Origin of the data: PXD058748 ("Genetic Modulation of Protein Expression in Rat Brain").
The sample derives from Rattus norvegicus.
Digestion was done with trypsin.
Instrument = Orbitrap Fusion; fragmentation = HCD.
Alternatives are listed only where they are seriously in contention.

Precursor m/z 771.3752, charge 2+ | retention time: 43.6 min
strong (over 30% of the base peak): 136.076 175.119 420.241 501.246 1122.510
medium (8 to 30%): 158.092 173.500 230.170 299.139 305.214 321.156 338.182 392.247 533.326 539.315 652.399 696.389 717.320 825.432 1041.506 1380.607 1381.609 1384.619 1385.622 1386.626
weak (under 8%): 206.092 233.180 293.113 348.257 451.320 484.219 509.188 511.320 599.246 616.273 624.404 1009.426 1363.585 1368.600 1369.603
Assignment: (+304.21)-DIYETDYYR
Est. probability: 0.99
PTMs: a TMTpro tag on the N-terminus
Molecular formula: C64[13C]7H101N13[15N]2O23
Calculated monoisotopic mass: 1540.7370 Da
Precursor mass error: -0.8 ppm
Residues the ladder does not order: none
Fragment assignments: 175.119 (y(1) +R); 338.182 (y(2) +Y); 501.246 (y(3) +Y); 616.273 (y(4) +D); 717.320 (y(5) +T); 1009.426 (y(7) +YE); 1122.510 (y(8) +I); 420.241 (b(1) +(+304.21)-D); 533.326 (b(2) +I); 696.389 (b(3) +Y); 825.432 (b(4) +E); 1041.506 (b(6) +TD); 158.092 (y(1)-NH3); 321.156 (y(2)-NH3); 484.219 (y(3)-NH3); 599.246 (y(4)-NH3); 392.247 (a(1)); 293.113 (internal YE); 509.188 (internal YETD); 136.076 (imm. Y); 305.214 (tag ion)